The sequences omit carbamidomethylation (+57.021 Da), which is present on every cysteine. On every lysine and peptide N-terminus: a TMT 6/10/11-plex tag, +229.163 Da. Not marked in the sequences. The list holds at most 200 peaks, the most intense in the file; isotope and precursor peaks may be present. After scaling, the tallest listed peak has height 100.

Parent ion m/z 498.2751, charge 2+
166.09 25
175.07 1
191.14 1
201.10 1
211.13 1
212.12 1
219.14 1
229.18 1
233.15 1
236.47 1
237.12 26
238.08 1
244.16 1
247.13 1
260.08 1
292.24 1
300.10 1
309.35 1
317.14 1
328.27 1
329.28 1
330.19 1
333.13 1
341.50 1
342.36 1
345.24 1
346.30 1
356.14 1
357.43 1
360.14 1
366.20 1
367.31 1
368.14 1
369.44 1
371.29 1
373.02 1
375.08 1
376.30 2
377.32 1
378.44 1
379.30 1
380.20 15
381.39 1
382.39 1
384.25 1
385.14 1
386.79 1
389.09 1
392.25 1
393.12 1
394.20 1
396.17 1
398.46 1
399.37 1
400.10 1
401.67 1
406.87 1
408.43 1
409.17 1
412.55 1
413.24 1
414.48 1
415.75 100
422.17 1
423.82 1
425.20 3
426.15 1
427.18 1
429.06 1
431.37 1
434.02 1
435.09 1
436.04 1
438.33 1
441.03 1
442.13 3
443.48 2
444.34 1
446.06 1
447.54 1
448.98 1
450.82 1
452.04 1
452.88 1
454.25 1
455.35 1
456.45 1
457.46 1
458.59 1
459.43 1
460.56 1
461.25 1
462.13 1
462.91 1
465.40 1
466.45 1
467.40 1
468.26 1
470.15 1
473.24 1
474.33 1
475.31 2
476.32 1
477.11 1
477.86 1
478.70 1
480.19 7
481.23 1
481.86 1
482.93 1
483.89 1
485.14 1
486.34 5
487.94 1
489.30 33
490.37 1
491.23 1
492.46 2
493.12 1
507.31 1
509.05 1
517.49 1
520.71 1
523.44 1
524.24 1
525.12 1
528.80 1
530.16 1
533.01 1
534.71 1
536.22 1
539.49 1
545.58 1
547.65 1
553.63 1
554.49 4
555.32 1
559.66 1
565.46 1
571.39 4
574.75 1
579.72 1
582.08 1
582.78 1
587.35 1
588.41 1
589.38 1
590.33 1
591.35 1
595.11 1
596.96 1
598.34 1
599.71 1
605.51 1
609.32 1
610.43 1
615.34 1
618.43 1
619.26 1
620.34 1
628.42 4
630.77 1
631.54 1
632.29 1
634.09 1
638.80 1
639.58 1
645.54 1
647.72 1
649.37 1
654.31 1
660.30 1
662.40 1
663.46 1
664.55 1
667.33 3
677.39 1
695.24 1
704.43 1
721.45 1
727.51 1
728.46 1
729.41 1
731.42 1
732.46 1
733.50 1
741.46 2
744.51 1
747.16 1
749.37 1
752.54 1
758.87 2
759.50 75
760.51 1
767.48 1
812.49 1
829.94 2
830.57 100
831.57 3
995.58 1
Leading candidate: VLEGMAF
Confidence: near certain, 99%
Monoisotopic mass: 994.5360 Da | Precursor mass error: -0.4 ppm | Explained intensity: 56% | Cleavages seen: 5 of 6 | From protein: Myotubularin-related protein 5 (SBF1, O95248) | Position in protein: 420-426 | Protein's organism: Homo sapiens | Specificity: one end was not made by the enzyme
Labelled peaks: y1 166.09 | y2 237.12 | y4 425.20 | y4 iso1 426.15 | precursor-H2O^2 489.30 | b3 571.39 | b4 628.42 | y6 667.33 | b5-H2O 741.46 | b5 759.50 | b5 iso1 760.51 | b6 830.57 | b6 iso1 831.57

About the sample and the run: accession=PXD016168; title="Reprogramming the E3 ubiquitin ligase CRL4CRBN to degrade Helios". Species sampled: Homo sapiens. Conditions of this sample: run type: fraction series; strain: Jurkat; material: cells; health: T-cell acute lymphoblastic leukemia cell line; time: 4 hours; tmt channels: vehicle (DMSO) x3, ALV1 1 µM, ALV2 1 µM; fraction: 24. Digestion of the proteins employed trypsin. Instrument: Orbitrap Fusion Lumos, CID. Fragments were measured at unit resolution, so match them within 0.5 m/z.